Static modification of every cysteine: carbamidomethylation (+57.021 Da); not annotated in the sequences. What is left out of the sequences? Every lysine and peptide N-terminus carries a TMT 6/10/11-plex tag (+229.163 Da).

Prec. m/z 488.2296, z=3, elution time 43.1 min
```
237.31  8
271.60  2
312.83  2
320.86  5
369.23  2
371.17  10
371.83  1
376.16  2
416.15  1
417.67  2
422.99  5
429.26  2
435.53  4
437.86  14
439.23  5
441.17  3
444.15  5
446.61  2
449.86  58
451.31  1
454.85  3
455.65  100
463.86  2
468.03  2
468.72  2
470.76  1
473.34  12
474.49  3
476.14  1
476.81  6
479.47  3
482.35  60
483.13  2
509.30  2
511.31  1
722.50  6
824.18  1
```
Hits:
  NS(+79.97)PNTS(+79.97)PK - 98%
Calculated mass: 1461.6672 Da; Bonds covered: 4 of 7; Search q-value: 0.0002; Protein match: Calcium-activated potassium channel subunit alpha-1 (Kcnma1, Q08460); Location: 723-730; Observed mass: 1461.667 Da; Order taken from the database: N1-S2, P3-N4, P7-K8
Fragment matches:
```
237.31  8 [y2(2+)]
271.60  2 [y3-98(2+)]
312.83  2 [b4-98(2+)]
320.86  5 [y3(2+)]
369.23  2 [unassigned]
371.17  10 [y4(2+)]
371.83  1 [unassigned]
376.16  2 [unassigned]
416.15  1 [unassigned]
417.67  2 [unassigned]
422.99  5 [unassigned]
429.26  2 [unassigned]
435.53  4 [unassigned]
437.86  14 [unassigned]
439.23  5 [unassigned]
441.17  3 [unassigned]
444.15  5 [unassigned]
446.61  2 [unassigned]
449.86  58 [unassigned]
451.31  1 [unassigned]
454.85  3 [unassigned]
455.65  100 [parent-98(3+)]
463.86  2 [unassigned]
468.03  2 [unassigned]
468.72  2 [unassigned]
470.76  1 [unassigned]
473.34  12 [y2]
474.49  3 [y2 M+1]
476.14  1 [unassigned]
476.81  6 [y6(2+)]
479.47  3 [unassigned]
482.35  60 [parent-18(3+)]
483.13  2 [unassigned]
509.30  2 [unassigned]
511.31  1 [unassigned]
722.50  6 [b4]
824.18  1 [unassigned]
```

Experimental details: The sample was prepared from Mus musculus. Recorded for this sample: material: striatum; treatment: L-DOPA; extract: phosphopeptide enrichment (Fe-NTA). Enzyme: trypsin. These are CID spectra acquired on Orbitrap Fusion. MS2 resolution: low (0.5 m/z tolerance).